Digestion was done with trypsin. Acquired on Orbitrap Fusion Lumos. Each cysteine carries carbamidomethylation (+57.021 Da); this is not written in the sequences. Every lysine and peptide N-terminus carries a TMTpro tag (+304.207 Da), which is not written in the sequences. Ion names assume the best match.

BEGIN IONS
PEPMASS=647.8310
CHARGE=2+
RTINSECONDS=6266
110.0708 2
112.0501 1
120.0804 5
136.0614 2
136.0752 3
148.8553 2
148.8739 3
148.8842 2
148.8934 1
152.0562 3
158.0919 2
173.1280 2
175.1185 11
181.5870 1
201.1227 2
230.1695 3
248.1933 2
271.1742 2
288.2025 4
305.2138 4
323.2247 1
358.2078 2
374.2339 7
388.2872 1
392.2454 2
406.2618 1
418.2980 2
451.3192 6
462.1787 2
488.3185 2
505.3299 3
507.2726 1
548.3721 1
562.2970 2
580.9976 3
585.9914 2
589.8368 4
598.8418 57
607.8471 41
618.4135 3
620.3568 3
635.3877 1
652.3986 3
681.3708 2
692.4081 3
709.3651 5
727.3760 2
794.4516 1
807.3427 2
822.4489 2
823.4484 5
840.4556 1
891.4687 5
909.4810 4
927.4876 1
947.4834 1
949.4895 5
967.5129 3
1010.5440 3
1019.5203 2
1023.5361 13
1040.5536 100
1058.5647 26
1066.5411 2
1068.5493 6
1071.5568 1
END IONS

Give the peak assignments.
598.8418 [precursor-H3PO4 2+], 175.1185 [y1], 120.0804 [immonium F], 709.3651 [b4-H3PO4], 823.4484 [y7], 305.2138 [whole tag], 288.2025 [y2], 909.4810 [b6-H3PO4], 692.4081 [y6], 822.4489 [b5-H3PO4], 271.1742 [y2-NH3], 488.3185 [y4], 562.2970 [b3-H3PO4], 358.2078 [y3-NH3], 807.3427 [b4], 158.0919 [y1-NH3], 635.3877 [y5]

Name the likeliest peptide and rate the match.
S[+79.9663]MGFLSIR
Confidence: confident, 99%
Other candidates: nothing close

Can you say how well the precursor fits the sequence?
m/z (calc) = 647.8311; error = -0.2 ppm.